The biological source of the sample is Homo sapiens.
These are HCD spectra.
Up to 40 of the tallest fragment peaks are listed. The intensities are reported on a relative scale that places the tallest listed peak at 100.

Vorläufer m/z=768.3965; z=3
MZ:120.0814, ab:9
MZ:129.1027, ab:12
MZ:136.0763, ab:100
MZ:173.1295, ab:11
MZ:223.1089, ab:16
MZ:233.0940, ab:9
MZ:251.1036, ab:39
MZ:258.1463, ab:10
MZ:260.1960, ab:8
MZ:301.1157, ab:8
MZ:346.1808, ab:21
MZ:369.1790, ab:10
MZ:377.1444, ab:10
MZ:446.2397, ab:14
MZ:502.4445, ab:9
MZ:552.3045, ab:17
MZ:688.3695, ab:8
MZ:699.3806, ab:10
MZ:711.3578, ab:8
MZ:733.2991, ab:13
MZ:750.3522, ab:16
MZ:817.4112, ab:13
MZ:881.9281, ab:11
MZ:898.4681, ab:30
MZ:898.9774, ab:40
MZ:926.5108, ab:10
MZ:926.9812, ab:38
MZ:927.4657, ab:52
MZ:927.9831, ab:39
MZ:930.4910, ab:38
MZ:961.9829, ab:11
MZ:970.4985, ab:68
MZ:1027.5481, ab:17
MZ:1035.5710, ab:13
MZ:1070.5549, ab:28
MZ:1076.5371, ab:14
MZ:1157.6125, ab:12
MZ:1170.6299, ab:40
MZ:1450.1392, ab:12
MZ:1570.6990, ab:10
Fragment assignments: [(552.3045, "y4"), (699.3806, "y5 +F"), (1170.6299, "y9"), (898.4681, "y15^2"), (926.9812, "y16^2 +G"), (970.4985, "y17^2 +S"), (1070.5549, "y19^2 +SI"), (251.1036, "b2 +YS"), (129.1027, "y1-H2O"), (258.1463, "y2-H2O"), (961.9829, "y17-NH3^2"), (233.0940, "b2-H2O"), (346.1808, "b3-H2O"), (223.1089, "a2"), (369.1790, "PGVD internal"), (120.0814, "imm F"), (136.0763, "imm Y"), (898.9774, "y15^2 iso1")]
Assignment: YSISGPGVDKEPFNLFYIEK
Confidence: 0.90
Next best: -
Molecular formula: C109H159N23O32; Monoisotopic mass: 2302.1522 Da; Mass error: +6.7 ppm; Protein match: Desmocollin-1 (DSC1, Q08554); Measured neutral mass: 2302.168 Da; Residues whose order the peaks leave open: P6-E11, P12-L15, Y17-K20